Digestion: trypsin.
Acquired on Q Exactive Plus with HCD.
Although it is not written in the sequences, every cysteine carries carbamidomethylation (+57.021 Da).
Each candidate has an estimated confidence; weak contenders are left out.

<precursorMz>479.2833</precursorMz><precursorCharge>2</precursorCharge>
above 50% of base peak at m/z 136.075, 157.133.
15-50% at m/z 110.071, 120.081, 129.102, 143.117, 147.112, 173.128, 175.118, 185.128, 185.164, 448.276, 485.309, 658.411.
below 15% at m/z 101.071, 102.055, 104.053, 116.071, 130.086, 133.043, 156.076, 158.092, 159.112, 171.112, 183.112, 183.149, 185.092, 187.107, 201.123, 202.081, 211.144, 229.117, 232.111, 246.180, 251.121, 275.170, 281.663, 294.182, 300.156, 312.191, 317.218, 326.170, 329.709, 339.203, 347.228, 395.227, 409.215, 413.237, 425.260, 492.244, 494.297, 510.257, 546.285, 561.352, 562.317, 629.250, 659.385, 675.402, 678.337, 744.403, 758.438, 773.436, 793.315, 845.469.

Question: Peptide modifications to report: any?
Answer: Negative.

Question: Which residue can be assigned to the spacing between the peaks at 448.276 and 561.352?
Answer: Subtraction gives 113.076, which matches the residue mass of leucine or isoleucine (L/I) (113.084).

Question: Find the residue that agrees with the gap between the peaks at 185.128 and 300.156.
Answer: Gap: 115.028 | Match: aspartate (D) | Residue mass: 115.027

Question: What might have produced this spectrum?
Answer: ALDPLTTVK (99%)

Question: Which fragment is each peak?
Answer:
  147.112 y1
  246.180 y2
  347.228 y3
  448.276 y4
  561.352 y5
  658.411 y6
  329.709 y6²⁺
  773.436 y7
  185.128 b2
  300.156 b3
  129.102 y1-H2O
  130.086 y1-NH3
  157.133 a2
  294.182 int(PLT-H2O)
  312.191 int(PLT)
  326.170 int(LDP)
  413.237 int(PLTT)